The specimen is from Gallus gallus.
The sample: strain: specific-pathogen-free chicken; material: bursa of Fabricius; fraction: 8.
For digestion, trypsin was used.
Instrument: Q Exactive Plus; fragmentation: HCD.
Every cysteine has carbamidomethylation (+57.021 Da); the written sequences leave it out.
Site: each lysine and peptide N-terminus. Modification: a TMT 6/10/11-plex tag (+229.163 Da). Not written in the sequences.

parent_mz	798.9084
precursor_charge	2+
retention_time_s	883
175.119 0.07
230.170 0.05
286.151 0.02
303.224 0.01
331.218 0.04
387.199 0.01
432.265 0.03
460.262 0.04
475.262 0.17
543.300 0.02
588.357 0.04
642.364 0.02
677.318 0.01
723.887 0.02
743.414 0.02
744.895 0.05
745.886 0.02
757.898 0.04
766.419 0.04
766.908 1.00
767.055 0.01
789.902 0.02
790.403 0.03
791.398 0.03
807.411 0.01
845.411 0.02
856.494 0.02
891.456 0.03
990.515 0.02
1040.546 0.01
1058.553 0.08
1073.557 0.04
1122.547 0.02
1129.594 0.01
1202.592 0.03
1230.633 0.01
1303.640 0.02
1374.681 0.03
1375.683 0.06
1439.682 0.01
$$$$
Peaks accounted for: {"y1": 175.119, "intact tag": 230.170, "y2-NH3": 286.151, "a1": 303.224, "b1": 331.218, "y3-NH3": 387.199, "a2": 432.265, "b2": 460.262, "y4": 475.262, "b3-CH4SO": 543.300, "b4-CH4SO": 642.364, "y6": 677.318, "b5-CH4SO": 743.414, "parent-CH4SO 2+": 766.908, "parent-H2O 2+": 789.902, "y7": 790.403, "b5": 807.411, "b6-CH4SO": 856.494, "y8": 891.456, "y9": 990.515, "b8-CH4SO": 1058.553, "y10-CH4SO": 1073.557, "b8": 1122.547, "b9-CH4SO": 1129.594, "y11-CH4SO": 1202.592, "b10-CH4SO": 1230.633}
First choice: TEM(ox)VTISDATQR
Conf.: 99%
Lower-ranked matches: none found
Formula: C62[13C]4H114N17[15N]O25S
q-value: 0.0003
Source protein: Erythrocyte membrane protein band 4.1 like 2 (EPB41L2, A0A8V0XPT4)
Location: 1080-1091
Precursor neutral mass: 1595.802 Da